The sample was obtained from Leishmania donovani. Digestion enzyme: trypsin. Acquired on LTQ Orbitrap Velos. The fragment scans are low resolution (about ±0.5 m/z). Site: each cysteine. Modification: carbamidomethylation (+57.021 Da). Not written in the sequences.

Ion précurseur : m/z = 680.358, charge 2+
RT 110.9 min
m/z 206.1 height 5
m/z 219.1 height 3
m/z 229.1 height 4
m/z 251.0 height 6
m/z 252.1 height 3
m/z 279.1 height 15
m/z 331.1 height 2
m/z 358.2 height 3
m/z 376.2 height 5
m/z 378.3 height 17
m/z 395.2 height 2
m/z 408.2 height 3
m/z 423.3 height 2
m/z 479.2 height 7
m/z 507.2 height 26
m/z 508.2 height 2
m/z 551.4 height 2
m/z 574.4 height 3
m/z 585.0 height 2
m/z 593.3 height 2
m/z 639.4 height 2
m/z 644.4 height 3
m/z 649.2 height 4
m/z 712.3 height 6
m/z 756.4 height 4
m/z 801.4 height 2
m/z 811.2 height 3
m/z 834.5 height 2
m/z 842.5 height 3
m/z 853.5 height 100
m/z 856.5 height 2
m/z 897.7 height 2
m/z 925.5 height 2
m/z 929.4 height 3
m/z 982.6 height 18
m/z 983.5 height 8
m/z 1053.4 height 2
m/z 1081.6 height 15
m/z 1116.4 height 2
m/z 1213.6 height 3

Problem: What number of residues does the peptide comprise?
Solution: Residue count: 12.

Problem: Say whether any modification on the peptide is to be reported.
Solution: No modifications to list.

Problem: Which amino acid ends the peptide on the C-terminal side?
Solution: Lysine, K.

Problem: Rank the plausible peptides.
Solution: MFVEPPSTLNPK, confident, 99%

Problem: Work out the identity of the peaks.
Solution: 251.0 a2 | 279.1 b2 | 358.2 y3 | 378.3 b3 | 479.2 a4 | 507.2 b4 | 508.2 b4 isotope | 756.4 y7 | 853.5 y8 | 982.6 y9 | 983.5 y9 isotope | 1081.6 y10 | 1116.4 b10 | 1213.6 b11

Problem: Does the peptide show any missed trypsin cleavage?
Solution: No missed cleavages.

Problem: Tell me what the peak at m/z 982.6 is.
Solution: Assignment for m/z 982.6: y9, i.e. the last 9 residues (EPPSTLNPK), charge 1+.

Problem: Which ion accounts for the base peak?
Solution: m/z 853.5 is labelled y8, which refers to the last 8 residues (PPSTLNPK), charge 1+.